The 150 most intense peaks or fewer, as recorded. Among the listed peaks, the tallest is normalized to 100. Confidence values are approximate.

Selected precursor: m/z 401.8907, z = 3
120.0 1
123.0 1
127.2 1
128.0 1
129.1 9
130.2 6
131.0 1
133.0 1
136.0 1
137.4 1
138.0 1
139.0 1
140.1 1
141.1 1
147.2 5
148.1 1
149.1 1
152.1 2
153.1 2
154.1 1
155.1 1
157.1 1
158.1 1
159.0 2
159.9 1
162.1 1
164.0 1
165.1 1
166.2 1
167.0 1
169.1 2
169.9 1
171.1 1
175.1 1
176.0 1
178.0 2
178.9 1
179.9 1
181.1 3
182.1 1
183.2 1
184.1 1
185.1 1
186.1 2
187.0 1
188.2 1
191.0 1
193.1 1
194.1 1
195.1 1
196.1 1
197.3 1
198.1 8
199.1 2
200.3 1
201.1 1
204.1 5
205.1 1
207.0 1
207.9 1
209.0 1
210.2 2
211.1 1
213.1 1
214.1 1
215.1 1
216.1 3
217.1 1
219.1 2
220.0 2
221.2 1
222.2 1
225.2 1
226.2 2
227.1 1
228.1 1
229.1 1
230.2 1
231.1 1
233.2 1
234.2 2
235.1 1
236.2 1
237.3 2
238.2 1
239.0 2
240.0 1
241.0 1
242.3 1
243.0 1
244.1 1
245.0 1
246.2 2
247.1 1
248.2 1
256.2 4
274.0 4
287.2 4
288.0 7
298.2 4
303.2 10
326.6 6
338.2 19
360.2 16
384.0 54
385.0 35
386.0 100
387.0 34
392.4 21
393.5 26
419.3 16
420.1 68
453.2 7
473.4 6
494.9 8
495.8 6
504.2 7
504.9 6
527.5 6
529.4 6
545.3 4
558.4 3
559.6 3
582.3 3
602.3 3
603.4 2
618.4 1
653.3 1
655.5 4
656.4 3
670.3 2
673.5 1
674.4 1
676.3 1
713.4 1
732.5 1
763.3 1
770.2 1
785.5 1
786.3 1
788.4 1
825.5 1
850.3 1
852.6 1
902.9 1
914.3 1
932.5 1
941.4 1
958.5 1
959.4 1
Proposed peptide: SKKE[+57.0215]EELGVK
Match confidence: long shot
Other possibilities: SKKEE[+57.0215]ELGVK - long shot; SKKEEE[+57.0215]LGVK - long shot; SKK[+57.0215]EEELGVK - long shot
Localization is not certain.
Explained peaks, taking the likeliest candidate: 129.1 y1-H2O; 147.2 y1; 198.1 b2-H2O; 216.1 b2; 303.2 y3; 386.0 b6-H2O²⁺; 494.9 y8²⁺; 529.4 b9²⁺; 545.3 y5

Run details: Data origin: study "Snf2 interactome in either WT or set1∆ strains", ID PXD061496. Organism of origin: Saccharomyces cerevisiae. Recorded for this sample: material: Snf2-GFP affinity purification; extract: GFP nanobody pull-down, in-gel trypsin digest. Protein digestion was performed with trypsin. The measurements were made on Orbitrap Fusion. MS2 resolution: low (0.5 m/z tolerance).